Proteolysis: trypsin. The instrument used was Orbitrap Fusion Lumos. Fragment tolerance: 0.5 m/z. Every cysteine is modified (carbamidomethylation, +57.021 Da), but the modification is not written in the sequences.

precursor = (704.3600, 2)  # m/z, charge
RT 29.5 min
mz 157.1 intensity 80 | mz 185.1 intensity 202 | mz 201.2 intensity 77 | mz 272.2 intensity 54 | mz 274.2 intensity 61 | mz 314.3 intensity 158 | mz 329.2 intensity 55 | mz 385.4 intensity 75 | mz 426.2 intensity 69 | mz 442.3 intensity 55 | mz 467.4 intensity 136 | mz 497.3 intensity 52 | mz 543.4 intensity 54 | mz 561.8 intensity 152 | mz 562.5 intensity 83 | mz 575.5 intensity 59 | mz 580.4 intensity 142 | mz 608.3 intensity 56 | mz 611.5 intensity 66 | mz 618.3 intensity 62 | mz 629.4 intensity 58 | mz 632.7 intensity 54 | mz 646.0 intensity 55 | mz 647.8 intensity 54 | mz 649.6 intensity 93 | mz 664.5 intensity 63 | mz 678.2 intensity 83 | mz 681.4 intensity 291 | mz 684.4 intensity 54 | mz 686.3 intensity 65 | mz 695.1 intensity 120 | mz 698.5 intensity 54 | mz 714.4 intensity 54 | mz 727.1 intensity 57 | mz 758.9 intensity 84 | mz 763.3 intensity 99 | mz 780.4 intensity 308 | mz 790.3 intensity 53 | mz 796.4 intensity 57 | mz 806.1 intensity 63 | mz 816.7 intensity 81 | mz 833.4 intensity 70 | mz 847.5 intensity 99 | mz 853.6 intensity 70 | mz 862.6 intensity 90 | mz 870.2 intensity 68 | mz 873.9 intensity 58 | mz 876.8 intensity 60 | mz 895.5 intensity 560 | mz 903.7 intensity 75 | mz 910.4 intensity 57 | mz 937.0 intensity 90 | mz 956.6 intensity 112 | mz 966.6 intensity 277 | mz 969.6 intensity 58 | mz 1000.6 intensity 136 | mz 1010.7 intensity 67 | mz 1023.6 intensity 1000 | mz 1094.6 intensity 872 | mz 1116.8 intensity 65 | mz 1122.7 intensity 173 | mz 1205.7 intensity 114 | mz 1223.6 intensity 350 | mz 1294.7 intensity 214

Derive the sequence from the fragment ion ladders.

The precursor, m/z 704.3600 with charge state 2+, has neutral mass 1406.705 Da.

y series from the C-terminal end, starting value H2O + H+ (19.018):
y(n) 467.4: +448.4 = a gap, not read here
y(n) 580.4: +113.0 = L/I
y(n) 681.4: +101.0 = T
y(n) 780.4: +99.0 = V
y(n) 895.5: +115.1 = D
y(n) 966.6: +71.1 = A
y(n) 1023.6: +57.0 = G
y(n) 1094.6: +71.0 = A
y(n) 1223.6: +129.0 = E
y(n) 1294.7: +71.1 = A
The gap from the last y ion to the whole peptide (MH+) is 113.0, which corresponds to L/I

The b series goes from the N-terminus, and its starting value is a proton (1.007):
b2 185.1: +184.1 = possibly A + L/I, or P + S
b3 314.3: +129.2 = E
b4 385.4: +71.1 = A
b5 442.3: +56.9 = G

Reading, N- to C-terminus: LAEAGADVTL{448.4} (unresolved stretches are given as masses). L = Leu or Ile.

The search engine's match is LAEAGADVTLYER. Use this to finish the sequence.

448.4 Da is YER, whose residues add up to 448.207.
Whole peptide: calculated 1406.704 Da, measured 1406.705.

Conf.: confident, 99%
What each peak is: 157.1 = a2 or y1-H2O; 185.1 = b2; 314.3 = b3; 385.4 = b4; 442.3 = b5; 467.4 = y3; 580.4 = y4; 647.8 = y12 2+; 681.4 = y5; 780.4 = y6; 895.5 = y7; 966.6 = y8; 1023.6 = y9; 1094.6 = y10; 1205.7 = y11-H2O or a12; 1223.6 = y11; 1294.7 = y12